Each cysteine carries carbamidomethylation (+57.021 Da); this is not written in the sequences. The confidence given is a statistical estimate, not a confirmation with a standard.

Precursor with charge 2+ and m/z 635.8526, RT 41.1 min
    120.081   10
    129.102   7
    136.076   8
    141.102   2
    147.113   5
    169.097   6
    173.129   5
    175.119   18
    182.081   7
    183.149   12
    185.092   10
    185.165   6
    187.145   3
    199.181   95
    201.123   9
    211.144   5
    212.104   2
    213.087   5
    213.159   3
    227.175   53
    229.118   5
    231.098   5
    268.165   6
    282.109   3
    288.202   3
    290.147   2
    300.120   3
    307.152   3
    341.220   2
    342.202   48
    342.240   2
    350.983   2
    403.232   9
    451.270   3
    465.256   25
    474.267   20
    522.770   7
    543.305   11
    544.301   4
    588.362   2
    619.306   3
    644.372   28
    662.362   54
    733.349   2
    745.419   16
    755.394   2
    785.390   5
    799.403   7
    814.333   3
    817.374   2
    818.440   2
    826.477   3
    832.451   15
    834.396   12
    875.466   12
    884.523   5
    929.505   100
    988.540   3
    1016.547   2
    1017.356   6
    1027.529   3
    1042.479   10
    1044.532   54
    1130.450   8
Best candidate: LLDPSTGLALDR
Probability correct: 99%
Next best: none close
Modified residues: none; Formula: C55H95N15O19; Calculated mass: 1269.6929 Da; Mass error: -1.7 ppm; From protein: Protocadherin-12 (PCDH12, Q9NPG4); Protein positions: 1038-1049; Precursor neutral mass: 1269.691 Da; Stretches of unproven order: G7-L8
Fragment annotation:
929.505  y9
199.181  a2
1044.532  y10
227.175  b2
342.202  b3
644.372  y6
465.256  y9^2
474.267  y4
175.119  y1
745.419  y7
832.451  y8
185.092  PS internal
403.232  y3
201.123  LD-28 internal
522.770  y10^2
213.087  DP internal
229.118  LD internal
300.120  DPS internal
282.109  DPS-18 internal
290.147  y2

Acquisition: Sample from Homo sapiens. Fragmentation was done with HCD.